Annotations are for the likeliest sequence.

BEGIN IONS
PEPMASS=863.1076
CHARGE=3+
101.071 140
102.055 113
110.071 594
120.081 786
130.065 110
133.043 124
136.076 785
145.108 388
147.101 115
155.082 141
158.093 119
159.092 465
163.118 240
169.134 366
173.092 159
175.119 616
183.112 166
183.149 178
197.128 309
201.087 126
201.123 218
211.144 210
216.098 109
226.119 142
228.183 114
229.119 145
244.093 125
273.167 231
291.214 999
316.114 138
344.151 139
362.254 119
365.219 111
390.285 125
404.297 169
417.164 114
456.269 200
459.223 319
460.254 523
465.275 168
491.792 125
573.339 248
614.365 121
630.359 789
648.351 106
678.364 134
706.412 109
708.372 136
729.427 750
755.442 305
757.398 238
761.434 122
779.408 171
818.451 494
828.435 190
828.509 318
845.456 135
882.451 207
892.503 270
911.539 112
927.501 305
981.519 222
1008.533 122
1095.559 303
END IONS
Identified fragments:
| m/z | ion |
|---|---|
| 175.119 | y1 |
| 678.364 | y6 |
| 882.451 | y8 |
| 460.254 | b3 |
| 573.339 | b4 |
| 630.359 | b5 |
| 729.427 | b6 |
| 158.093 | y1-NH3 |
| 614.365 | y6-CH4SO |
| 761.434 | y7-CH4SO |
| 818.451 | y8-CH4SO |
| 981.519 | y9-CH4SO |
| 1095.559 | y10-CH4SO |
| 911.539 | b8-H2O |
| 316.114 | internal AED |
| 417.164 | internal TAED |
| 102.055 | Imm-E |
| 120.081 | Imm-F |
| 136.076 | Imm-Y |
| 145.108 | cleaved tag |
Proposed peptides:
  [+144.1021]-TVDIGVVTAEDALNYGFSGVM[+15.9949]LR: 90%
Molecular formula: C111[13C]3H183N28[15N]O37S | Monoisotopic mass: 2586.3121 Da | Matched intensity: 43% | Bond coverage: 7 of 22 | Protein: NADH dehydrogenase [ubiquinone] iron-sulfur protein 2, mitochondrial (Ndufs2, Q91WD5) | Location: 272-294 | Observed mass: 2586.301 Da | Residues whose order the peaks leave open: T1-D3, V7-Y15, G16-F17, S18-L22

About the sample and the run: The biological source of the sample is Mus musculus. Sample details: material: sperm; itraq mix: Cmtm4 knockout and wild type. Cleaved with trypsin. Source instrument: Q Exactive.